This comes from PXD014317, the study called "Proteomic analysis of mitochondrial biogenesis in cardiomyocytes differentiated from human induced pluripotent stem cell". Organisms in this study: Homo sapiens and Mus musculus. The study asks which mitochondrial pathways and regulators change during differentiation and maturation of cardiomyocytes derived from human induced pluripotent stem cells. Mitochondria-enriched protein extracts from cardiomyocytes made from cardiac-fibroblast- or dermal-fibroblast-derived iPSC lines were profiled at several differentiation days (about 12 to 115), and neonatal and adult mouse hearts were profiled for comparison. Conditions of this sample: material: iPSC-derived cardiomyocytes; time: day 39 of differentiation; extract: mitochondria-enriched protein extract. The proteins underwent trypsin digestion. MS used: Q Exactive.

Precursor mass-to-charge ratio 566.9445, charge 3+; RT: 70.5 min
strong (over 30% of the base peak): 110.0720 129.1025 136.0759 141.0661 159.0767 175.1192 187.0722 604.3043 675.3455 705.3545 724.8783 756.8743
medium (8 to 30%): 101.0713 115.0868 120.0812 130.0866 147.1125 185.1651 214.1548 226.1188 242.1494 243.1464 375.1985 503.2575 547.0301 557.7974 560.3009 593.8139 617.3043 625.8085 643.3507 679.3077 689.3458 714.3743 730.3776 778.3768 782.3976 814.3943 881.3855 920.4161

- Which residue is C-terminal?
  That is arginine (R).

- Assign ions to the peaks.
  175.1192,y1+ +R
375.1985,y3+ +AE
503.2575,y4+ +Q
604.3043,y5+ +T
705.3545,y6+ +T
625.8085,y10++
675.3455,y11++ +V
756.8743,y12++ +Y
814.3943,y13++ +D
187.0722,b2+ +AD
881.3855,b7+
593.8139,y10-CH4SO++
617.3043,y10-NH3++
643.3507,y11-CH4SO++
724.8783,y12-CH4SO++
782.3976,y13-CH4SO++
159.0767,a2+
101.0713,Imm-Q
136.0759,Imm-Y

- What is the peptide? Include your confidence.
  ADYVREM[Oxidation]LTTQAER - high

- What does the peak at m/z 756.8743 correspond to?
  The signal at m/z 756.8743 corresponds to y12++, namely the last 12 residues (YVREMLTTQAER), charge 2+.

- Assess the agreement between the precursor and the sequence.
  Using the theoretical m/z of 566.9420, one obtains an error of +4.3 ppm.

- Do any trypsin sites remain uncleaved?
  Yes; the enzyme missed 1, after R5.

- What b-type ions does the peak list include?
  b2 and b7.